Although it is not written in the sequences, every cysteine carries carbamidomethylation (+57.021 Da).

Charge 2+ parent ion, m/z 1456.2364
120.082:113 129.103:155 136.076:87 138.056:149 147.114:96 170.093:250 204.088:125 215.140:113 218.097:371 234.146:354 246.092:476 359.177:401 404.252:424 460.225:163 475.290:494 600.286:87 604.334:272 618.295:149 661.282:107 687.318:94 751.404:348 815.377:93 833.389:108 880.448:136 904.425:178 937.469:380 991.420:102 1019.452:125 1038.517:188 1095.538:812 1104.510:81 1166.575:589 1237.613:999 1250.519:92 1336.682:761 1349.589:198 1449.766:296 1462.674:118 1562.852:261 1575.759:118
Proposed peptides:
- NMITGTSQADCAVLIVAAGTGEFEAGISK (0.99)
Mods: only the fixed ones | Molecular formula: C123H203N33O44S2 | Matched intensity: 91%
Fragment assignments: 120.082: Imm-F; 129.103: y1-H2O; 147.114: y1; 215.140: int IT; 218.097: a2; 234.146: y2; 246.092: b2; 359.177: b3; 404.252: y4; 460.225: b4; 475.290: y5; 600.286: b6-H2O; 604.334: y6; 618.295: b6; 687.318: b7-H2O; 751.404: y7; 815.377: b8-H2O; 833.389: b8; 880.448: y8; 904.425: b9; 937.469: y9; 1019.452: b10; 1038.517: y10; 1095.538: y11; 1166.575: y12; 1237.613: y13; 1250.519: b12; 1336.682: y14; 1349.589: b13; 1449.766: y15; 1462.674: b14; 1562.852: y16; 1575.759: b15

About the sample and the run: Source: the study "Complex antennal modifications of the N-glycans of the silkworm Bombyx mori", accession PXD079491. Sample from Bombyx mori. The sample: extract: HILIC glycopeptide enrichment, trypsin in-solution digest. Proteolytic enzyme: trypsin. Fragmentation was carried out by HCD, with Q Exactive HF as the instrument.